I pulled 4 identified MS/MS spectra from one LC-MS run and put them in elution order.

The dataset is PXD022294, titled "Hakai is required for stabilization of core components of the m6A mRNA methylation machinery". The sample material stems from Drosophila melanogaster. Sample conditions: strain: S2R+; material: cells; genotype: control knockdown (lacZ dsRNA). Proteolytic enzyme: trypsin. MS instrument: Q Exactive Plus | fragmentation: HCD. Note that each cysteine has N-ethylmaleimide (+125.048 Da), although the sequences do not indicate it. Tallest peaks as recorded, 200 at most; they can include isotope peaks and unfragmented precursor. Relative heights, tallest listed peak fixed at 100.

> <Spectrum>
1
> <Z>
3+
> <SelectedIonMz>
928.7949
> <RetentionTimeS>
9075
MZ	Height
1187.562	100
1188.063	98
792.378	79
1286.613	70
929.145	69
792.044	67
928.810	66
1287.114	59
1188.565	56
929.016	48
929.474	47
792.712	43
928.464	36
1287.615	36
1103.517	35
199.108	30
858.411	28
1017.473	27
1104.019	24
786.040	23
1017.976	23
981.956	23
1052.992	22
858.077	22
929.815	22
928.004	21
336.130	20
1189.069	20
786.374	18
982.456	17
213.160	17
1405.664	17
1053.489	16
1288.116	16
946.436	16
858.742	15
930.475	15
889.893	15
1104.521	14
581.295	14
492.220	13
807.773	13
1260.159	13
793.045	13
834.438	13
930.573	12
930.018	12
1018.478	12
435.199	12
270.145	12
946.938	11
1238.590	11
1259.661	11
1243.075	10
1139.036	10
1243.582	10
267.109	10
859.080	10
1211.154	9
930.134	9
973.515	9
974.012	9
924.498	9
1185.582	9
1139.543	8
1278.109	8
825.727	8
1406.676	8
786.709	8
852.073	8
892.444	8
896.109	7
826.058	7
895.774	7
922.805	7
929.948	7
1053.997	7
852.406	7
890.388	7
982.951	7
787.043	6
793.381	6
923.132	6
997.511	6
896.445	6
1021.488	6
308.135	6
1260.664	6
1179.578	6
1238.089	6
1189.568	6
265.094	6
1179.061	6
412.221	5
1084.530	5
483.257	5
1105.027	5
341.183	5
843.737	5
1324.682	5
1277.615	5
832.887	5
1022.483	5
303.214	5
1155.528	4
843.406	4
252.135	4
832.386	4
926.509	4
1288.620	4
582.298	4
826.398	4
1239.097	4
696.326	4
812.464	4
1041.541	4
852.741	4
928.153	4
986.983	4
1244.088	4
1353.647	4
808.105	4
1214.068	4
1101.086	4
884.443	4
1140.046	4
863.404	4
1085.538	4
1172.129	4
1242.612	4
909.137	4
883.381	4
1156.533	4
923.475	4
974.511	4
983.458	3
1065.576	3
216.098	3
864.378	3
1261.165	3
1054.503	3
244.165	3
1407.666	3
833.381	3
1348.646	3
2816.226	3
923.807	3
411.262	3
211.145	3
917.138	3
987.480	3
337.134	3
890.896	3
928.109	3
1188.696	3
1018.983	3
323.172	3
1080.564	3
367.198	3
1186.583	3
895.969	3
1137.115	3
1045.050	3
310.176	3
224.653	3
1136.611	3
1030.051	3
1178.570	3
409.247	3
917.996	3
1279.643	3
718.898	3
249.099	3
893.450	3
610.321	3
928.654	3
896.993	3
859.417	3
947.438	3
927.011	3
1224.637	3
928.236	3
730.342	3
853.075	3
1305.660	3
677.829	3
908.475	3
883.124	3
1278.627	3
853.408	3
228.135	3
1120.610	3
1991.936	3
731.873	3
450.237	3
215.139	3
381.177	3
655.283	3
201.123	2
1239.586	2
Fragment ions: 581.30 [y5] | 696.33 [y6 +D] | 892.44 [y8 +PV] | 1021.49 [y9 +E] | 832.39 [y15^2+] | 889.89 [y16^2+ +D] | 946.44 [y17^2+ +L] | 981.96 [y18^2+ +A] | 1017.47 [y19^2+ +A] | 1052.99 [y20^2+ +A] | 1103.52 [y21^2+ +T] | 1139.04 [y22^2+ +A] | 1187.56 [y23^2+ +P] | 1238.09 [y24^2+ +T] | 825.73 [y24^3+] | 1286.61 [y25^2+ +P] | 858.08 [y25^3+] | 895.77 [y26^3+ +L] | 213.16 [b2 +VL] | 411.26 [b4 +PT] | 1178.57 [y23-H2O^2+] | 1179.06 [y23-NH3^2+] | 1277.62 [y25-H2O^2+] | 1278.11 [y25-NH3^2+] | 986.98 [b20-NH3^2+] | 199.11 [PT internal] | 211.15 [LP internal] | 252.14 [TPA-H2O internal] | 270.15 [TPA internal] | 341.18 [PATA internal] | 367.20 [PTPA internal] | 409.25 [LPTP internal] | 412.22 [PATAA internal] | 483.26 [PATAAA internal] | 582.30 [y5 iso1] | 826.06 [y24^3+ iso1] | 826.40 [y24^3+ iso2] | 832.89 [y15^2+ iso1] | 833.38 [y15^2+ iso2] | 858.41 [y25^3+ iso1] | 858.74 [y25^3+ iso2] | 859.08 [y25^3+ iso3] | 890.39 [y16^2+ iso1] | 890.90 [y16^2+ iso2] | 893.45 [y8 iso1] | 896.11 [y26^3+ iso1] | 896.45 [y26^3+ iso2] | 946.94 [y17^2+ iso1] | 947.44 [y17^2+ iso2] | 982.46 [y18^2+ iso1] | 982.95 [y18^2+ iso2] | 983.46 [y18^2+ iso3] | 987.48 [b20-NH3^2+ iso1] | 1017.98 [y19^2+ iso1] | 1018.48 [y19^2+ iso2] | 1018.98 [y19^2+ iso3] | 1022.48 [y9 iso1] | 1053.49 [y20^2+ iso1] | 1054.00 [y20^2+ iso2] | 1054.50 [y20^2+ iso3] | 1104.02 [y21^2+ iso1] | 1104.52 [y21^2+ iso2] | 1105.03 [y21^2+ iso3] | 1139.54 [y22^2+ iso1] | 1140.05 [y22^2+ iso2] | 1188.06 [y23^2+ iso1] | 1188.57 [y23^2+ iso2] | 1189.07 [y23^2+ iso3] | 1238.59 [y24^2+ iso1] | 1239.10 [y24^2+ iso2] | 1287.11 [y25^2+ iso1] | 1287.62 [y25^2+ iso2] | 1288.12 [y25^2+ iso3]
Candidate: VLPTPATAAALDENGRADEPVDSFAEK (99%)

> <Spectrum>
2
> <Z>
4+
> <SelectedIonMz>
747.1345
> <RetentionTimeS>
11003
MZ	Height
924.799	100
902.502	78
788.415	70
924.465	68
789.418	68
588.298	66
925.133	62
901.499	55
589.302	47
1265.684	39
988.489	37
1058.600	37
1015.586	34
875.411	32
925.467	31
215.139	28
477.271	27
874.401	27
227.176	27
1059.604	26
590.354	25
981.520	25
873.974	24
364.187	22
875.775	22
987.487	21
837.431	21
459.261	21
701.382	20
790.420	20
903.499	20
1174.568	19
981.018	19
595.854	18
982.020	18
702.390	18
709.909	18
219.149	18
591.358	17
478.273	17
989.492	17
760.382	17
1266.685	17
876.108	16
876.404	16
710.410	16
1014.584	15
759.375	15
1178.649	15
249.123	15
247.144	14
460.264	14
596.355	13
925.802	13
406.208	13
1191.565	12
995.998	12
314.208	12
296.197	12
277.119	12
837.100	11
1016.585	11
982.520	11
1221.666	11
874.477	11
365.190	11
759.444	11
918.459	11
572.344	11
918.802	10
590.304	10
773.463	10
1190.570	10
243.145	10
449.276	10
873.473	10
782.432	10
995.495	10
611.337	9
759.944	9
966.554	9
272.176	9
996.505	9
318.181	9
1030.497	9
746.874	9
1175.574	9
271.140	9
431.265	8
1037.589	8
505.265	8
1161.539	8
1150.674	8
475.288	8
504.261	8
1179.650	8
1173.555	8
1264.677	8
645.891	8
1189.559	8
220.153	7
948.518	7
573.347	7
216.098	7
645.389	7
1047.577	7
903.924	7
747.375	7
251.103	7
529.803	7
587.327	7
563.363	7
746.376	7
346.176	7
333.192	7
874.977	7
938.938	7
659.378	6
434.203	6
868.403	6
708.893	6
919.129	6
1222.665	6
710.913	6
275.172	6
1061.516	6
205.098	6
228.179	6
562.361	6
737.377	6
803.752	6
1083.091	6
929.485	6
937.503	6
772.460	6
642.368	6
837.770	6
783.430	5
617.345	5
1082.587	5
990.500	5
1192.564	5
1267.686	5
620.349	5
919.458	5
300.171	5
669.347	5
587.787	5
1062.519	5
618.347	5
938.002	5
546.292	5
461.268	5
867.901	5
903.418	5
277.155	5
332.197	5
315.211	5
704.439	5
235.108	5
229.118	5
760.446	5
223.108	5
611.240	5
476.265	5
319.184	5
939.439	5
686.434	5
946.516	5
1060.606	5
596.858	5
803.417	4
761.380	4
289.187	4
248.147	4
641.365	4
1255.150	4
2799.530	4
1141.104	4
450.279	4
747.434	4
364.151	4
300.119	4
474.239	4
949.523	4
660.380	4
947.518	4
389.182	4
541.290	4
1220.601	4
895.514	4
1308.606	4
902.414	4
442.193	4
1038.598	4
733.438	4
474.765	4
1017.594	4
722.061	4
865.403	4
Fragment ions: 333.19 [y2 +WK] | 541.29 [y4 +AH] | 669.35 [y5 +Q] | 782.43 [y6 +I] | 895.51 [y7 +I] | 966.55 [y8 +A] | 1037.59 [y9 +A] | 1150.67 [y10 +I] | 708.89 [y12^2+ +HE] | 901.50 [y15^2+ +EKK] | 1082.59 [y18^2+ +AYQ] | 722.06 [y18^3+] | 803.42 [y20^3+ +ED] | 1255.15 [y21^2+ +T] | 837.10 [y21^3+] | 924.47 [y23^3+ +FD] | 215.14 [b2 +TL] | 783.43 [y6 iso1] | 803.75 [y20^3+ iso1] | 837.43 [y21^3+ iso1] | 837.77 [y21^3+ iso2] | 924.80 [y23^3+ iso1] | 925.13 [y23^3+ iso2] | 925.47 [y23^3+ iso3] | 1038.60 [y9 iso1] | 1083.09 [y18^2+ iso1]
Candidate: TLFDTEDAYQEKKHEIAAIIQAHWK (90%)
Probable second peptide in the scan: LLSYLISIPSDAAK/2 at m/z 745.93, with 227.18 [b2] | 289.19 [y3] | 314.21 [b3] | 477.27 [b4] | 588.30 [y6] | 590.35 [b5] | 701.38 [y7] | 788.42 [y8] | 1014.58 [y10] | 1264.68 [y12]

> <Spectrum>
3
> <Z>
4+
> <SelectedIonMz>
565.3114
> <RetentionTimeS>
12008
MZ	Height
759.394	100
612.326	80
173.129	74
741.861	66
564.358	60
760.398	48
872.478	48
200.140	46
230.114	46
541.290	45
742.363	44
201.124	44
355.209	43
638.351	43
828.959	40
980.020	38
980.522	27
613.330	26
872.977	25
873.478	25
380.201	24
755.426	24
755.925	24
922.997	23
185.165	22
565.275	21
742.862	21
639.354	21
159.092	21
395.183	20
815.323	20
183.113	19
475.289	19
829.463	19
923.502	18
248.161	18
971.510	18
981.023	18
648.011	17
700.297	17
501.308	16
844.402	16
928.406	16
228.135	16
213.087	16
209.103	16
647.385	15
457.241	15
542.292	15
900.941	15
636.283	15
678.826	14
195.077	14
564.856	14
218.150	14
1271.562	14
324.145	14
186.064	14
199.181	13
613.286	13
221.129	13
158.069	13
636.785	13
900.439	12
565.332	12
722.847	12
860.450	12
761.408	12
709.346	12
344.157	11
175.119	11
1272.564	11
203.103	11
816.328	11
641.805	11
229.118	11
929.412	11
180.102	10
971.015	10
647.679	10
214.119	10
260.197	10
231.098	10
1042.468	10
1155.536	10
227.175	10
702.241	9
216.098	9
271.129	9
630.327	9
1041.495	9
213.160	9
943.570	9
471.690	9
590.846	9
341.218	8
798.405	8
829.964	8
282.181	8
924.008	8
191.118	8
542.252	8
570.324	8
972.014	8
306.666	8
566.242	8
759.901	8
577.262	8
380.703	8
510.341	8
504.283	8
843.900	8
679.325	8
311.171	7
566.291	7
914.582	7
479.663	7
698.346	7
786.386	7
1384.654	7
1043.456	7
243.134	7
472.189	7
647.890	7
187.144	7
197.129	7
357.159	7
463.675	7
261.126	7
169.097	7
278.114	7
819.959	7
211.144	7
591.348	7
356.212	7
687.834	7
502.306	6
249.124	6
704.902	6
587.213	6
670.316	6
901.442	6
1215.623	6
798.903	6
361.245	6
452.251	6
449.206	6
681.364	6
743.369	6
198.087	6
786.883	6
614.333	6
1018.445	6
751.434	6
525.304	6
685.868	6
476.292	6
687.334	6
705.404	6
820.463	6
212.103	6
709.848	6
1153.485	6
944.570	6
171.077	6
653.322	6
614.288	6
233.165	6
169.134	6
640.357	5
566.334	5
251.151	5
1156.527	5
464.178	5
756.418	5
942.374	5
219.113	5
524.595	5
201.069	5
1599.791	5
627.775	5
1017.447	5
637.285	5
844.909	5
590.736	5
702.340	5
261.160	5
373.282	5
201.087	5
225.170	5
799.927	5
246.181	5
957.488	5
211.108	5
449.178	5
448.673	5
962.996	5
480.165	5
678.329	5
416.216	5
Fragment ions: 260.20 [y2 +LK] | 373.28 [y3 +L] | 187.14 [y3^2+] | 510.34 [y4 +H] | 914.58 [y7 +YLK] | 590.85 [y9^2+ +HE] | 647.39 [y10^2+ +L] | 704.90 [y11^2+ +D] | 755.43 [y12^2+ +T] | 828.96 [y13^2+ +F] | 872.48 [y14^2+ +S] | 923.00 [y15^2+ +T] | 980.02 [y16^2+ +N] | 201.12 [b2 +VT] | 819.96 [y13-H2O^2+] | 971.02 [y16-H2O^2+] | 971.51 [y16-NH3^2+] | 183.11 [b2-H2O] | 282.18 [b3-H2O] | 173.13 [a2] | 416.22 [TVNT internal] | 591.35 [y9^2+ iso1] | 647.89 [y10^2+ iso1] | 705.40 [y11^2+ iso1] | 755.93 [y12^2+ iso1] | 820.46 [y13-H2O^2+ iso1] | 829.46 [y13^2+ iso1] | 829.96 [y13^2+ iso2] | 872.98 [y14^2+ iso1] | 873.48 [y14^2+ iso2] | 923.50 [y15^2+ iso1] | 924.01 [y15^2+ iso2] | 972.01 [y16-NH3^2+ iso1] | 980.52 [y16^2+ iso1] | 981.02 [y16^2+ iso2]
Candidate: VTVNTSFTDLHEYLKHLLK (99%)
Probable second peptide in the scan: TQNLLDCKDDLLFAWHAK/4 at m/z 564.79, with 218.15 [y2] | 230.11 [b2] | 344.16 [b3] | 355.21 [y3] | 457.24 [b4] | 541.29 [y4] | 570.32 [b5] | 612.33 [y5] | 759.39 [y6] | 1156.53 [b9] | 1215.62 [y10] | 1271.56 [b10]

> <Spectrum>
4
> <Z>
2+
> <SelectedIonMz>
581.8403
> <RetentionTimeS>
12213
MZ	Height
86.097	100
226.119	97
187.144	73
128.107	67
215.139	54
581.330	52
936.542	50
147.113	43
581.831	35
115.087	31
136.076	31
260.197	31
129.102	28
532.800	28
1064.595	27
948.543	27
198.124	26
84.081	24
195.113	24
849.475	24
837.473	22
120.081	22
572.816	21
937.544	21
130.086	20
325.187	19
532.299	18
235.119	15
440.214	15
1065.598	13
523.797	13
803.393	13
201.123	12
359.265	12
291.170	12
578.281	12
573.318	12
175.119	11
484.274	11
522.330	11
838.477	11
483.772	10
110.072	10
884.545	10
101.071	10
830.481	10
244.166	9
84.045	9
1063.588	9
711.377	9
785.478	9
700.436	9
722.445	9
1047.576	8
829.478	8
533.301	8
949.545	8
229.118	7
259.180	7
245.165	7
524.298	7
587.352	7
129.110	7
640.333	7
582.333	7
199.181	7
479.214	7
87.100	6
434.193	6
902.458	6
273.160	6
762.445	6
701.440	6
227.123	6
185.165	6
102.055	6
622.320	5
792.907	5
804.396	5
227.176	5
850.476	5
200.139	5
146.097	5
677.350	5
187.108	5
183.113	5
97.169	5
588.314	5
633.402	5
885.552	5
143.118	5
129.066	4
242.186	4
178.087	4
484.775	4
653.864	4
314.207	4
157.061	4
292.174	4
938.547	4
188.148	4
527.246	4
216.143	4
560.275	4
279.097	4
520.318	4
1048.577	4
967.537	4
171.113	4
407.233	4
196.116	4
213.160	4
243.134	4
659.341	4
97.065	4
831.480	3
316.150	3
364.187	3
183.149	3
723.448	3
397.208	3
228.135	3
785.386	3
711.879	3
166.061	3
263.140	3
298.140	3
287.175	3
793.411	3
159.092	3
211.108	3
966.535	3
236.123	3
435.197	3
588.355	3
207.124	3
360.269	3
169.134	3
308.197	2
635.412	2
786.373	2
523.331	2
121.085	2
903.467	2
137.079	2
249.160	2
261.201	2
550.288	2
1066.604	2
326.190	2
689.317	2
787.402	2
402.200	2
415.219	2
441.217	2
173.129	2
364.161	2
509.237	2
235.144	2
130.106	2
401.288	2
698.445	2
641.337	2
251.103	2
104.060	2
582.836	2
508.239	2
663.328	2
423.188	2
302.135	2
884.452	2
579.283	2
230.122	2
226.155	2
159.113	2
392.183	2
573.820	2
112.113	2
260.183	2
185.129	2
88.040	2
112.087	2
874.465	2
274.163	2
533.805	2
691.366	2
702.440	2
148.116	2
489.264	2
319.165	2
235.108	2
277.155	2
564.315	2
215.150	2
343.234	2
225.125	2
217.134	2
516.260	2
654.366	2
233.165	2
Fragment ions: 147.11 [y1 +K] | 260.20 [y2 +L] | 407.23 [y3 +M[Oxidation]] | 520.32 [y4 +L] | 633.40 [y5 +I] | 762.45 [y6 +E] | 849.48 [y7 +S] | 948.54 [y8 +V] | 215.14 [b2 +TL] | 314.21 [b3 +V] | 129.10 [y1-H2O] | 130.09 [y1-NH3] | 242.19 [y2-H2O] | 343.23 [y3-CH4SO] | 698.45 [y6-CH4SO] | 785.48 [y7-CH4SO] | 884.55 [y8-CH4SO] | 187.14 [a2] | 298.14 [VSE-H2O internal] | 316.15 [VSE internal] | 84.05 [imm E-H2O] | 84.08 [imm K-NH3] | 86.10 [imm L/I] | 102.06 [imm E] | 87.10 [imm L/I iso1] | 130.11 [y1-H2O iso1] | 148.12 [y1 iso1] | 188.15 [a2 iso1] | 216.14 [b2 iso1] | 261.20 [y2 iso1] | 850.48 [y7 iso1] | 885.55 [y8-CH4SO iso1] | 949.55 [y8 iso1]
Candidate: TLVSEILM[Oxidation]LK (99%)